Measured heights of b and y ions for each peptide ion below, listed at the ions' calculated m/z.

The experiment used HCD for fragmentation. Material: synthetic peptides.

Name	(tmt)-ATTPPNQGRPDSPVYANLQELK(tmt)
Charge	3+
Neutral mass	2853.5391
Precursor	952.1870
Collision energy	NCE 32
#MZ	Abundance (%)	assignment
1490.842	22	y11
1277.677	11	y21 2+
1176.629	33	y19 2+
998.508	11	b17 2+
746.461	11	y4
726.376	11	b12 2+
682.860	100	b11 2+
618.402	11	y3
576.820	11	b9 2+
503.303	33	b3
489.360	22	y2
402.255	11	b2
376.276	33	y1
301.207	22	b1
END

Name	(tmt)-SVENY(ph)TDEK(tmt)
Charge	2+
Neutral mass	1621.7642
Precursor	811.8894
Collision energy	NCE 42
#MZ	Abundance (%)	assignment
1306.577	3	y8
1247.503	4	b8
1118.460	16	b7
1078.466	6	y6
1003.434	3	b6
964.423	4	y5
902.386	5	b5
721.393	16	y4
659.356	32	b4
620.345	17	y3
545.313	46	b3
505.318	73	y2
416.271	41	b2
376.276	49	y1
317.202	100	b1
END

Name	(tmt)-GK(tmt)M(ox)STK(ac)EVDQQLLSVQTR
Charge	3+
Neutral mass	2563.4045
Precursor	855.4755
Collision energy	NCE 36
#MZ	Abundance (%)	assignment
1415.749	18	y12
1286.706	28	y11
1187.638	66	y10
1072.611	95	y9
944.552	38	y8
874.966	38	b11 2+
816.494	100	y7
810.937	33	b10 2+
746.908	38	b9 2+
703.410	96	y6
689.394	24	b8 2+
644.450	19	b2
639.860	62	b7 2+
590.326	80	y5
575.339	16	b6 2+
503.294	26	y4
404.225	37	y3
276.167	19	y2
175.119	48	y1
END